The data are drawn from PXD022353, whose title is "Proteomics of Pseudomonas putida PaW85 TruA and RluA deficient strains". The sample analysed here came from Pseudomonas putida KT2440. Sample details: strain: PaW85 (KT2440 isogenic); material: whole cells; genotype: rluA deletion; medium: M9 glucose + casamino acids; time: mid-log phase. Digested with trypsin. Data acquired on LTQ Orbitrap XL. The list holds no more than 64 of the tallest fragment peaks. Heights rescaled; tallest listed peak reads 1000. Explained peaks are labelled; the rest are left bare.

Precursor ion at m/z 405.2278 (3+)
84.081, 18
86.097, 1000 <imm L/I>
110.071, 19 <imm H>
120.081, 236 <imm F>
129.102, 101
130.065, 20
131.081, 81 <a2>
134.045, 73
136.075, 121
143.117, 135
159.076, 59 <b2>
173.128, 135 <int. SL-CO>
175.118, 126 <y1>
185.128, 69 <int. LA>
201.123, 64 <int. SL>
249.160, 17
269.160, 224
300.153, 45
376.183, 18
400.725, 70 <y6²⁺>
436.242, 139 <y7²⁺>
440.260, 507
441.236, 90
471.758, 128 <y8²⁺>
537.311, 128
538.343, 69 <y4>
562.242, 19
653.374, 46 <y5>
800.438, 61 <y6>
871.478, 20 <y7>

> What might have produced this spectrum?
#1 ASLAAFDHLIR	99%

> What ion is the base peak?
For m/z 86.097, the assignment is imm L/I: the immonium ion of leucine or isoleucine.

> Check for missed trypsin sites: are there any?
Zero.

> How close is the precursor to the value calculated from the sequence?
That is an error of +0.1 ppm, since the calculated m/z is 405.2278.

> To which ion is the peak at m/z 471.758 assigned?
You are looking at y8²⁺ at m/z 471.758, which corresponds to the last 8 residues (AAFDHLIR), charge 2+.